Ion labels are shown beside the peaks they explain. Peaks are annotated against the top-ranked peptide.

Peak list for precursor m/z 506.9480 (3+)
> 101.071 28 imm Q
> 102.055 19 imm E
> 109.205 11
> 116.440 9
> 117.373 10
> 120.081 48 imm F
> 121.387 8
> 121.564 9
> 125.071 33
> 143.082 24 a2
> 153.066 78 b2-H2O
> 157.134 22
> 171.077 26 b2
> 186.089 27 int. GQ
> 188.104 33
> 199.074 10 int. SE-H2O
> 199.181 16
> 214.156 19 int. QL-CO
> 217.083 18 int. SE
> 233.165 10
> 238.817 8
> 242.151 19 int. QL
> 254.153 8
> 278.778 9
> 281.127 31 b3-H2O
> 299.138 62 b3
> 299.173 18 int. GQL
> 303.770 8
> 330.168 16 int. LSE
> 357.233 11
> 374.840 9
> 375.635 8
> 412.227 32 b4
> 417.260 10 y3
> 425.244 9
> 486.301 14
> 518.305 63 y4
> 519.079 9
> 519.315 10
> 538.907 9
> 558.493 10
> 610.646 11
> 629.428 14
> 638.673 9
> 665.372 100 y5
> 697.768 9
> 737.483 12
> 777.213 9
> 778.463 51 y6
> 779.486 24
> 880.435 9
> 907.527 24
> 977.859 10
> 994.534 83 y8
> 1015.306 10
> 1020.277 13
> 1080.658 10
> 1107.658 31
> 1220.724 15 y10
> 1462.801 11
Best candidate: (ac)-AGQLLSELFTNRK
How sure: more likely than not, 70%
Other contenders: (ac)-AGQLISELFTNRK, less likely, 25%
I/L variants: identical fragment masses.

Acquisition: Source organism: Homo sapiens. Proteins were subjected to digestion with trypsin. Fragmentation technique: HCD.